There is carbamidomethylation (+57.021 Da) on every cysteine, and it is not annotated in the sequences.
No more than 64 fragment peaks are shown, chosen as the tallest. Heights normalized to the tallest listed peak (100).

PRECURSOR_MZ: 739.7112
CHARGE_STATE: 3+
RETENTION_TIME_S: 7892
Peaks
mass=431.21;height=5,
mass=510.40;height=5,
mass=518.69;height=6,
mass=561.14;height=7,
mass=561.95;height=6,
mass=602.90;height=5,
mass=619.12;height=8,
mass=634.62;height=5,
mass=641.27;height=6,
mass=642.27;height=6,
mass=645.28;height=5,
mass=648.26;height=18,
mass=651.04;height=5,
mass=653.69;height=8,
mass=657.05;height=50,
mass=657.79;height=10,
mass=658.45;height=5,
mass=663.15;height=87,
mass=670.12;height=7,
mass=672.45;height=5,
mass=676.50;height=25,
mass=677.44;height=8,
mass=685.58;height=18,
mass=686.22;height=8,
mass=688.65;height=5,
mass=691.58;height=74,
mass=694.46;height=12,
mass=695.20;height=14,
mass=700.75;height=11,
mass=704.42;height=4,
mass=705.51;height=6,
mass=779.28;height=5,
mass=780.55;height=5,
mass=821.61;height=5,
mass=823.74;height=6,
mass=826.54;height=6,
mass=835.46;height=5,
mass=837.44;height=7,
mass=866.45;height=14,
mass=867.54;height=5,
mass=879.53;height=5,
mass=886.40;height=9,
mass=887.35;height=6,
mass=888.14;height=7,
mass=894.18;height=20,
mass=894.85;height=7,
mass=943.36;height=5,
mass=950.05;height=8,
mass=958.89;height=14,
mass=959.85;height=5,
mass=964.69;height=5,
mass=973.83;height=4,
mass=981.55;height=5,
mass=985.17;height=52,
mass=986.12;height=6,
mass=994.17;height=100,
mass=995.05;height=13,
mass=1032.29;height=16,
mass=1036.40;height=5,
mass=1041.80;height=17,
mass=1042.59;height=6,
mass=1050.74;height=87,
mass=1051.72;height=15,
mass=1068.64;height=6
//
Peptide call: GPFENLLQHLSDPWHNTIV
Confidence: 0.99
Molecular formula: C102H149N27O29 | Monoisotopic mass: 2216.1015 Da | Precursor mass error: +4.6 ppm | Cleavages seen: 11 of 18 | Precursor neutral mass: 2216.112 Da | Cleavage: one end was not made by the enzyme
Assignments: b_4 (431.21) | b_11^2 (619.12) | b_6 (658.45) | b_17^3 (663.15) | b_12^2 (676.50) | b_18^3 (700.75) | y_13^2 (780.55) | y_7 (866.45) | y_7+i (867.54) | b_15^2 (886.40) | y_15^2 (894.18) | y_16^2 (958.89) | y_8 (981.55) | b_17-18^2 (985.17) | b_17^2 (994.17) | y_17^2 (1032.29) | b_9 (1036.40) | b_18-18^2 (1041.80) | b_18^2 (1050.74) | y_9 (1068.64)

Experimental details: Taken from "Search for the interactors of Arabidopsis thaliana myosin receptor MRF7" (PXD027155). The biological source of the sample is Arabidopsis thaliana. Recorded for this sample: strain: Col-0; material: whole seedlings; genotype: overexpression of GFP-ΔMRF7 (lacking DUF593); treatment: GFP-Trap pull-down; time: 2 weeks; medium: half-strength MS agar; extract: GFP-Trap co-immunoprecipitate, in-gel trypsin digest. The digest was prepared with trypsin. The instrument in this experiment was LTQ Orbitrap Velos; ions were fragmented by CID. Fragment masses are of low resolution, good to about 0.5 m/z.